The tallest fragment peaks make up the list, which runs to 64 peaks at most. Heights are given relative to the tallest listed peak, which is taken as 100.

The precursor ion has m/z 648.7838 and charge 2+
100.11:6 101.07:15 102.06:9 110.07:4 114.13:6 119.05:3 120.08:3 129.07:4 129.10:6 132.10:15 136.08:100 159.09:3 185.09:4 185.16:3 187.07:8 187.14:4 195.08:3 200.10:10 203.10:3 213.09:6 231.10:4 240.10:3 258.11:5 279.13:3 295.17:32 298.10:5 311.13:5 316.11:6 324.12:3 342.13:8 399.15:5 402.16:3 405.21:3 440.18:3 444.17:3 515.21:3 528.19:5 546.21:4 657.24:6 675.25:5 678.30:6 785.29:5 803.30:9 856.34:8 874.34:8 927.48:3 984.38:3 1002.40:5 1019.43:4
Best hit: ETEGEEQAQYL
Match confidence: 99%
Mods: none; Calculated monoisotopic mass: 1295.5517 Da; Bonds covered: 7 of 10; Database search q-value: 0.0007; From protein: Potassium voltage-gated channel subfamily A member 2 (Kcna2, P63141); Organism: Mus musculus; Peptide ends: one end was not made by the enzyme
Fragment ions:
136.08 → immonium Y
295.17 → y2
101.07 → immonium Q
132.10 → y1
200.10 → internal-QA
102.06 → a1
803.30 → b7
187.07 → internal-EG
342.13 → b3-H2O
856.34 → b8-H2O
874.34 → b8
213.09 → b2-H2O
316.11 → internal-EGE
657.24 → b6-H2O
258.11 → internal-EQ
298.10 → internal-EGE-H2O
399.15 → b4-H2O
528.19 → b5-H2O
675.25 → b6
785.29 → b7-H2O
1002.40 → b9
231.10 → b2
546.21 → b5
203.10 → a2
240.10 → internal-EQ-H2O
405.21 → y3-H2O
444.17 → internal-GEEQ
984.38 → b9-H2O

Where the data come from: Species sampled: Mus musculus. Sample details: material: brain. Digestion protease: trypsin. Instrument | Q Exactive.